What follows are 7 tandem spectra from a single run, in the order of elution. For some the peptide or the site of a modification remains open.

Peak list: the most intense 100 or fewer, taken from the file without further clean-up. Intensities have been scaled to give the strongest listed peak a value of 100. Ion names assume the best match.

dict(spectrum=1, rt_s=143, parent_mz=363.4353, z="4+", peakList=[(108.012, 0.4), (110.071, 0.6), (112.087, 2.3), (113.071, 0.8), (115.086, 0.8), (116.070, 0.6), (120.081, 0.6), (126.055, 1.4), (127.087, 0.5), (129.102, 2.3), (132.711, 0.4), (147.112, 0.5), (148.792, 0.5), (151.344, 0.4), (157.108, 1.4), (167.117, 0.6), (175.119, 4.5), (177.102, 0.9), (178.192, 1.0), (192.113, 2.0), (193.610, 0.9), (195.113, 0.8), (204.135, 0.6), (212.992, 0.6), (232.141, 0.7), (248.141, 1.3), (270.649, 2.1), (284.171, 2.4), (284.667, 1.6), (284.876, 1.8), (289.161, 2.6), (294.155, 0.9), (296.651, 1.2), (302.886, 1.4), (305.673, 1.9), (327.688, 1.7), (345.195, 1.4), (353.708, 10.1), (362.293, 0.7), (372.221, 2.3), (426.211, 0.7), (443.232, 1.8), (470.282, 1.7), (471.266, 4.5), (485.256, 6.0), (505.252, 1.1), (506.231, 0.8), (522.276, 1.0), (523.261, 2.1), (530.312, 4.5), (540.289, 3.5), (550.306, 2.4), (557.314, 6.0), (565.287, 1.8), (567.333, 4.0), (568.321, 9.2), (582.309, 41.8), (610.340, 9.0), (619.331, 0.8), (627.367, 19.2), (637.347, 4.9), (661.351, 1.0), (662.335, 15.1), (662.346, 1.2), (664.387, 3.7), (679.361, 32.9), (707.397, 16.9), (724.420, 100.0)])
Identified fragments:
ion	m/z
y1 +R	175.119
y2 +G	232.141
y3 +G	289.161
y5 +PG	443.232
y6 +P	540.289
y6^2+	270.649
y13^2+	661.351
y1-H2O	157.108
y5-NH3	426.211
y6-NH3	523.261
y7-NH3	679.361
imm R-NH3	112.087
Putative peptide: EPSPTGWRPPGGGR
Assignment confidence: moderate
Precursor neutral mass: 1449.712 Da

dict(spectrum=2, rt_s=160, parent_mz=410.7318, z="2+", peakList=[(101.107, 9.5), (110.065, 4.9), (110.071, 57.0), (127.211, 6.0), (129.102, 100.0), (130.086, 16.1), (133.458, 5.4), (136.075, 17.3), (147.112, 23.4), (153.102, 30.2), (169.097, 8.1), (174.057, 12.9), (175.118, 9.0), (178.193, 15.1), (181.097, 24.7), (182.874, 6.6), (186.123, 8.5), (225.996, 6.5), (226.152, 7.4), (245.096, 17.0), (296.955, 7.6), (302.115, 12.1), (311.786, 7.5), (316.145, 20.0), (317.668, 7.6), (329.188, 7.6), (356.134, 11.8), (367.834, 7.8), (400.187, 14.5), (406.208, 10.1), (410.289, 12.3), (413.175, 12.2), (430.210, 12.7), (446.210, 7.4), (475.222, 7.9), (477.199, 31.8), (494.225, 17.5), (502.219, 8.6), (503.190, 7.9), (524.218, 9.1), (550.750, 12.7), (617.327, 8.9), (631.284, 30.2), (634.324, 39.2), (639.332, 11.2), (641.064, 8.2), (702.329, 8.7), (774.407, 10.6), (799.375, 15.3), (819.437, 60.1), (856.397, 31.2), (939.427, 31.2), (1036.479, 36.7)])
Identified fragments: no ion series assigned
Putative peptide: unidentified
Precursor neutral mass: 819.449 Da

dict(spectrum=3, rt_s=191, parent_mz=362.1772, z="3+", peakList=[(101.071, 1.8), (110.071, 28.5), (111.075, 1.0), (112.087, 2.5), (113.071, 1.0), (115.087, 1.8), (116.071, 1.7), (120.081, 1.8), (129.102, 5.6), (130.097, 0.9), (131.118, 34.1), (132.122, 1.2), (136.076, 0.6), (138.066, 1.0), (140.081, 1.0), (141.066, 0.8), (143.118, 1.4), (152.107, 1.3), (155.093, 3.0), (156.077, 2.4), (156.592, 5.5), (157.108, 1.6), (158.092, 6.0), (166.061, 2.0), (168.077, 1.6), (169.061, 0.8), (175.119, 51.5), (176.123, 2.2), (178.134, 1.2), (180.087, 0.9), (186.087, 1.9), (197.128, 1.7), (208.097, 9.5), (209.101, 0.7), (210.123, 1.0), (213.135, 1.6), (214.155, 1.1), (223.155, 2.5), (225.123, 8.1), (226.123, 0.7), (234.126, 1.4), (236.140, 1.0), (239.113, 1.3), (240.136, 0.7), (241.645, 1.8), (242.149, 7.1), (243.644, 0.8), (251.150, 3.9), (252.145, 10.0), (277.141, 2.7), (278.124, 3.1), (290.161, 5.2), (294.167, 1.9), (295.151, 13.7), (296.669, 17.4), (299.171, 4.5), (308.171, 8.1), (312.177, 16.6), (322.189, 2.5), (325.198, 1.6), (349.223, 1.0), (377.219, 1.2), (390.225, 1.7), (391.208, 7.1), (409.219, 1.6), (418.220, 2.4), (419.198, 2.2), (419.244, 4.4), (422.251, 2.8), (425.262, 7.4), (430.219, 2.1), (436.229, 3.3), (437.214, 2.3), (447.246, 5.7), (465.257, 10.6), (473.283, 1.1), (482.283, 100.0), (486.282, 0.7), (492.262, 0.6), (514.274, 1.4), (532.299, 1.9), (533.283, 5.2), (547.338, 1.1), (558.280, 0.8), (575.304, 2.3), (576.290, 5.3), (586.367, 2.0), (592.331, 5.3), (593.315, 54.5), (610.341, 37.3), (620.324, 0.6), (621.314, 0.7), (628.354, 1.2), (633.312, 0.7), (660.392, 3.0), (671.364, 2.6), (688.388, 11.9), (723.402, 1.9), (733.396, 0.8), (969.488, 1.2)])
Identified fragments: no ion series assigned
Putative peptide: no reliable match
Precursor neutral mass: 1083.510 Da

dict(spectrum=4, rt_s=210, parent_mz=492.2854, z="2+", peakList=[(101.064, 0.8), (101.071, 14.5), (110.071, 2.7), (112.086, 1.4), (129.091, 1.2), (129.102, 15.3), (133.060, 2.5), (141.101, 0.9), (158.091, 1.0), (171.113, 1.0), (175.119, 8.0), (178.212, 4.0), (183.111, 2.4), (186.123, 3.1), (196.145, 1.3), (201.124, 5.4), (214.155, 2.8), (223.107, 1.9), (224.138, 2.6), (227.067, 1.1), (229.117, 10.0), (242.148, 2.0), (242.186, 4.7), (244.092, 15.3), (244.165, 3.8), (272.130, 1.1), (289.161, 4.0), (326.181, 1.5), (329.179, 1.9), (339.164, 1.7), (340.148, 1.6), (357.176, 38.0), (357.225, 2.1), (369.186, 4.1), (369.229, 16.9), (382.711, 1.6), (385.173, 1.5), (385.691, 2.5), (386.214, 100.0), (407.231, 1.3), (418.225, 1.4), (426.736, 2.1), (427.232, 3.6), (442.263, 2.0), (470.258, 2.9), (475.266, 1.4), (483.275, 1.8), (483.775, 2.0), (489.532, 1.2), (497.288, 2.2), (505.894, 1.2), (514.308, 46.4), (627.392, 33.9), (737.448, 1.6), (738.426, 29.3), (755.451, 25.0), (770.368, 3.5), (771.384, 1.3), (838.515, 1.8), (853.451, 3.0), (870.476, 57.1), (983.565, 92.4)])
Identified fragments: no ion series assigned
Putative peptide: none found
Precursor neutral mass: 982.556 Da

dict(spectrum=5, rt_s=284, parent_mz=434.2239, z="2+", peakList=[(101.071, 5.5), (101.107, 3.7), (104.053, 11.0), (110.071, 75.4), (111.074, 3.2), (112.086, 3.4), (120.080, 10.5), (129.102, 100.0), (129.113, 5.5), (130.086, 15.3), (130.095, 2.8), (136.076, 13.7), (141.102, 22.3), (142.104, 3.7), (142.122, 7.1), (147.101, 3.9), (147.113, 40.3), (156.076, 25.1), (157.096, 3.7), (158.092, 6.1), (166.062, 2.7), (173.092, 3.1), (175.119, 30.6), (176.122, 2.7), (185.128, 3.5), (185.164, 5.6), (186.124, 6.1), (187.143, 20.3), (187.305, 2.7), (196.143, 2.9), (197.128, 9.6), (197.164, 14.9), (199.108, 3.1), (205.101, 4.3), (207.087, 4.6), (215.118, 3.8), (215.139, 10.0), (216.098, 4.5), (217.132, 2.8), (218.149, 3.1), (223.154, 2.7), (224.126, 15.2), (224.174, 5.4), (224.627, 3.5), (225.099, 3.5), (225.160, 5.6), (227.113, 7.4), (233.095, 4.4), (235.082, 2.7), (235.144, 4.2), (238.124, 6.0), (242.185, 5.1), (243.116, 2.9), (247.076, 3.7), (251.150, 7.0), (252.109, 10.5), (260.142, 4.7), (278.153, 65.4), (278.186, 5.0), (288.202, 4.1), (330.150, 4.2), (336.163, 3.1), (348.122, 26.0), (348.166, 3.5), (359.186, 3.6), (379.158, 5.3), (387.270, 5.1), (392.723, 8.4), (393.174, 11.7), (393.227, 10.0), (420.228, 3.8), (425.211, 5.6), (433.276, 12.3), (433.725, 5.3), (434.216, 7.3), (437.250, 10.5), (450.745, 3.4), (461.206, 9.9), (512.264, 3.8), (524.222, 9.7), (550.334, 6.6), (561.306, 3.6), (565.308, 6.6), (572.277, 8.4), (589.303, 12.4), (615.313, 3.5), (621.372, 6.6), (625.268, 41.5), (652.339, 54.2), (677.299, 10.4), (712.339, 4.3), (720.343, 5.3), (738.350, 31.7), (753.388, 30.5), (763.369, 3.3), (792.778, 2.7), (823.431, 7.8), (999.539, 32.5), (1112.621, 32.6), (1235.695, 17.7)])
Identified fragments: no ion series assigned
Putative peptide: no confident match
Precursor neutral mass: 866.433 Da

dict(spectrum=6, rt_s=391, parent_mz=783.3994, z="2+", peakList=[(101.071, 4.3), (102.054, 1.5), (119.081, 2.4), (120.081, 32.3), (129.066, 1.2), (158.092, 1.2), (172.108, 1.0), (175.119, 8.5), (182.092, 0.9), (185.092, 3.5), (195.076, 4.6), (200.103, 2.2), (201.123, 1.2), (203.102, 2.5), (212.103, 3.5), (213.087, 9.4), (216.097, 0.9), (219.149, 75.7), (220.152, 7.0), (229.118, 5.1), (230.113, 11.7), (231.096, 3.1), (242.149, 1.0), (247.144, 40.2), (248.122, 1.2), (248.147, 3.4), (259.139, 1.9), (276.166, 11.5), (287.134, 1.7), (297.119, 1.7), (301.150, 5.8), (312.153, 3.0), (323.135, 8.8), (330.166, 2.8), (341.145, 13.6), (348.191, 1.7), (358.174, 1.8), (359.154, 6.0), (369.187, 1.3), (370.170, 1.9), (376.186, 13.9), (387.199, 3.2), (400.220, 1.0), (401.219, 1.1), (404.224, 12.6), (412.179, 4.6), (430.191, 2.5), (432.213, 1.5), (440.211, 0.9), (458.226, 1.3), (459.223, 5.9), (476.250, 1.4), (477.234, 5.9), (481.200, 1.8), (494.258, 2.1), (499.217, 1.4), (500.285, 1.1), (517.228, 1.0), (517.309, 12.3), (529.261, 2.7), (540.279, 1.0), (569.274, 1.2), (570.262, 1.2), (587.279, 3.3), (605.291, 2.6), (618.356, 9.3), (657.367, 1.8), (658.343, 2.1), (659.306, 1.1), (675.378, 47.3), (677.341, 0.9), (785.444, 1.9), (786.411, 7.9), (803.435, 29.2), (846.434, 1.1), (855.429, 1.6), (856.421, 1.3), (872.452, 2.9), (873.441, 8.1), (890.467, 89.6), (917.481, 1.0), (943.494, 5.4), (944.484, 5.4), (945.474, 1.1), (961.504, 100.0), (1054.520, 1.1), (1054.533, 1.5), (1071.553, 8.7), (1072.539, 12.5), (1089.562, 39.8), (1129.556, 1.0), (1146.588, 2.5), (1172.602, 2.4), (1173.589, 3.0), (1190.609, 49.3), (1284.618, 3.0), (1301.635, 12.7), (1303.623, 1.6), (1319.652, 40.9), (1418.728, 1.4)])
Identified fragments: no ion series assigned
Putative peptide: unknown
Precursor neutral mass: 1564.784 Da

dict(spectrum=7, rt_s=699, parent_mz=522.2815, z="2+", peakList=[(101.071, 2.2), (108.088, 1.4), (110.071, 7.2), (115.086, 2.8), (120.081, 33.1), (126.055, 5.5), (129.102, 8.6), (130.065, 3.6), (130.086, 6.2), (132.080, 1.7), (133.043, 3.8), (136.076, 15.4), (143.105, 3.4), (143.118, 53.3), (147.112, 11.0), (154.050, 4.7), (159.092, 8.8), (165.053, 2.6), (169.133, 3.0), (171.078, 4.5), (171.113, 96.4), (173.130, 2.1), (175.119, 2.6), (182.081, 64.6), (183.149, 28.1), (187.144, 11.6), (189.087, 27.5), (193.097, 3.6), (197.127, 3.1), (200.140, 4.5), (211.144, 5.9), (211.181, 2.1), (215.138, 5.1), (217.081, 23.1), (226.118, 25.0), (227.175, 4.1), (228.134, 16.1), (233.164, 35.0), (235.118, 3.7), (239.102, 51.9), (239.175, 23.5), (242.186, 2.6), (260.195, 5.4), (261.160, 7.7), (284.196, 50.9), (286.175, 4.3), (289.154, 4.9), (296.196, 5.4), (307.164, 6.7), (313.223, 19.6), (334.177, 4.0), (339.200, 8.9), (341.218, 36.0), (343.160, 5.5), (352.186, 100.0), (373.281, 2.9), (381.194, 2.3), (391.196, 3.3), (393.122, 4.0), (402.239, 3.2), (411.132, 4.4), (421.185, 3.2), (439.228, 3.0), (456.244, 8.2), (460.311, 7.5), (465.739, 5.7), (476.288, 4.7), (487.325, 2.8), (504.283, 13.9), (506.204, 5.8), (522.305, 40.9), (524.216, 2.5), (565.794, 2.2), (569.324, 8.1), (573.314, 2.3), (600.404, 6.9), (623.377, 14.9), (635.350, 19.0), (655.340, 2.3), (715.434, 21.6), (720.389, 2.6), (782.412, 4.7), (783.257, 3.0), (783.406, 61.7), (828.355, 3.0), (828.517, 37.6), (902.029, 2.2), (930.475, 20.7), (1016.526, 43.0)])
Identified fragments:
ion	m/z
y1 +K	147.112
y2 +L	260.195
y3 +L	373.281
y4 +S	460.311
y5 +Y	623.377
y6 +C(+57.02)	783.406
y7 +F	930.475
y7^2+	465.739
b2 +LF	261.160
b3 +C(+57.02)	421.185
y1-H2O	129.102
y1-NH3	130.086
y2-H2O	242.186
a2	233.164
imm F	120.081
imm C(cam)	133.043
imm Y	136.076
Putative peptide: LFC(+57.02)YSLLK
Assignment confidence: very strong
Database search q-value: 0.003 | Precursor neutral mass: 1042.548 Da

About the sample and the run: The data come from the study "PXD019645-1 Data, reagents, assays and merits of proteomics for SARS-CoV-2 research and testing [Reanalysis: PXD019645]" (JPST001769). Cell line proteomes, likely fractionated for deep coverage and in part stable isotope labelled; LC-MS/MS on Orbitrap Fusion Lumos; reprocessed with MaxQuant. The digest was prepared with trypsin. Run on Orbitrap Fusion Lumos.